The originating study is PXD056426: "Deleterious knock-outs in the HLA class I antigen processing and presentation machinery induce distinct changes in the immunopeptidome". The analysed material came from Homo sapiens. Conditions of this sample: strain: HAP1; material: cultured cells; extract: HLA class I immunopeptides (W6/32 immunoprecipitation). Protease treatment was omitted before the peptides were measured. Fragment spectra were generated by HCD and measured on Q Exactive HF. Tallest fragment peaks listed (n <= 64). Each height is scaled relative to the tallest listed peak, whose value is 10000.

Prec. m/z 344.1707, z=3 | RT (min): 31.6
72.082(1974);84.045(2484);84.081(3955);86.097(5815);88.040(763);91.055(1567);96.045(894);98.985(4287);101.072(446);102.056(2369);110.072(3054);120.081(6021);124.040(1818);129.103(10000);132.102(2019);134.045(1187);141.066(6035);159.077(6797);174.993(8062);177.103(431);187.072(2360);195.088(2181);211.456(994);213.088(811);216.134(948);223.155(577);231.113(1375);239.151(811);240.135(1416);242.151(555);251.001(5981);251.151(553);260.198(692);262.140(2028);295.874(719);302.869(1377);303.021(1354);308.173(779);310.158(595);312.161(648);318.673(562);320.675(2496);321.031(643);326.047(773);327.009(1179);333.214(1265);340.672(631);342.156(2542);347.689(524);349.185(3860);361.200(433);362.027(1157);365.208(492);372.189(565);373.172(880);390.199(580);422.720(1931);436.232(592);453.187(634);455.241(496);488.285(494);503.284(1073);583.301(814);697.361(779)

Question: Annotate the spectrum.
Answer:
  134.045 y1 +D
  262.140 y2 +K
  390.199 y3 +Q
  503.284 y4 +I
  320.675 y5^2 +H
  697.361 y6 +G
  349.185 y6^2
  422.720 y7^2 +F
  187.072 b2 +GE
  372.189 y3-18
  373.172 y3-17
  312.161 y5-17^2
  340.672 y6-17^2
  159.077 a2
  308.173 internal GHI
  342.156 internal FGH
  436.232 internal GHIQ
  455.241 internal FGHI
  84.045 E-18 immonium
  84.081 K-17 immonium
  86.097 L/I immonium
  88.040 D immonium
  101.072 Q immonium
  102.056 E immonium
  110.072 H immonium
  120.081 F immonium

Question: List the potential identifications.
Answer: GEFGHIQKD - confident, 99%

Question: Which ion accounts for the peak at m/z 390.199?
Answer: The ion at m/z 390.199 is y3, corresponding to the last 3 residues (QKD), charge 1+.

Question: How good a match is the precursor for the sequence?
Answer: +2.2 ppm, based on a calculated m/z of 344.1699.